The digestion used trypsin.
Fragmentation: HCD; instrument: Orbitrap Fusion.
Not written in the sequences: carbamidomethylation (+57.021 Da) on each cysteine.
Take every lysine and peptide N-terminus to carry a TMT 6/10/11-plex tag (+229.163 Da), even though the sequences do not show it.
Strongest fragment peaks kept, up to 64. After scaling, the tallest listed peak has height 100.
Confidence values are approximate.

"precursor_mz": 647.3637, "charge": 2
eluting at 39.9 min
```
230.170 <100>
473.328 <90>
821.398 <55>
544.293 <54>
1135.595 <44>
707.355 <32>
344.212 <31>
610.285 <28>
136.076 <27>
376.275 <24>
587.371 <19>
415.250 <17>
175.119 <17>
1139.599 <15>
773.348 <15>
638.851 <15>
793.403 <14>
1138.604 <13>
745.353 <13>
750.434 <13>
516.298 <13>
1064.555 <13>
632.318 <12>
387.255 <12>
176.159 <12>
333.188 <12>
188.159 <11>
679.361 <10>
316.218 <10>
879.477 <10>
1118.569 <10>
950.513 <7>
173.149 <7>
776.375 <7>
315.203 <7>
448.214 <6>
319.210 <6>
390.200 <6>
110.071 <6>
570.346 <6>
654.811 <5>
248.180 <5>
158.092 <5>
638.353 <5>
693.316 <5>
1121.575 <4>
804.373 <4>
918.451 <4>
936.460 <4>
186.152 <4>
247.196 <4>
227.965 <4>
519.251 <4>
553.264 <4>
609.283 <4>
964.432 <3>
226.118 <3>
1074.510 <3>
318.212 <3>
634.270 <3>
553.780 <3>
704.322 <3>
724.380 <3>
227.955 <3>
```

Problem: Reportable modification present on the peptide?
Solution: No, nothing to report.

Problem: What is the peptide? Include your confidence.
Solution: NAEYNPK
Estimated probability: 0.99

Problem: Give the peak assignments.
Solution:
376.275 y1 +K
473.328 y2 +P
587.371 y3 +N
750.434 y4 +Y
879.477 y5 +E
950.513 y6 +A
344.212 b1 +N
415.250 b2 +A
544.293 b3 +E
707.355 b4 +Y
821.398 b5 +N
918.451 b6 +P
570.346 y3-NH3
804.373 b5-NH3
316.218 a1
387.255 a2
516.298 a3
679.361 a4
793.403 a5
638.353 precursor-H2O++
638.851 precursor-NH3++
136.076 imm. Y
230.170 tag ion

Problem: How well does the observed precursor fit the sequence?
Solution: m/z calculated: 647.3638. Resulting error: -0.2 ppm.